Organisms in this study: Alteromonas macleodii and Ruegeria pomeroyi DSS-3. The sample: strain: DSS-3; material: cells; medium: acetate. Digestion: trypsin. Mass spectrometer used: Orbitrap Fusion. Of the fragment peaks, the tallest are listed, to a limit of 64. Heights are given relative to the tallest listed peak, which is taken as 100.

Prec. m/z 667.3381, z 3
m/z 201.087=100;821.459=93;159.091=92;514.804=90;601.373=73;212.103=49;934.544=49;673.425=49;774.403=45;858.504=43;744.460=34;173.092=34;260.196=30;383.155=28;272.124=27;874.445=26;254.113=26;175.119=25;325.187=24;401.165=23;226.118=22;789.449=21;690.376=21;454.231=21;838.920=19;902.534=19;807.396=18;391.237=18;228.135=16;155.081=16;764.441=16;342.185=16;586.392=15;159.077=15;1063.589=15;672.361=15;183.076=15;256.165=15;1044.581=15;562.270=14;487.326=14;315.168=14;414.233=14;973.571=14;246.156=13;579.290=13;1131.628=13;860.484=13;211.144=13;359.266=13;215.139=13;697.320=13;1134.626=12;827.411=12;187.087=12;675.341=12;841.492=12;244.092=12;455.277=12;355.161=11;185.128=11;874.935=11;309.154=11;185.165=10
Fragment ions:
159.077	b2
159.091	immonium W
228.135	a3
260.196	y2
315.168	internal SVQ
325.187	internal PNL
359.266	y3
414.233	internal SVQV
454.231	internal PNLE
487.326	y4
586.392	y5
673.425	y6
744.460	y7
858.504	y8
1044.581	y9
Suggested sequence: GTPNLENETWNASVQVIK (99%)
Modified residues: none | Theoretical neutral mass: 1999.0011 Da | Precursor mass error: -4.3 ppm | Explained intensity: 25% | Bonds covered: 9 of 17 | From protein: Probable sugar-binding periplasmic protein (SPO1839, Q5LSC9) | Measured neutral mass: 1998.992 Da
Further peaks fit a co-eluting peptide: EAAEIGYPLMLK [z=2] - b2 201.087, b3 272.124, y3 391.237, b4 401.165, y5 601.373, y6 764.441, y7 821.459, y8 934.544, y9 1063.589, y10 1134.626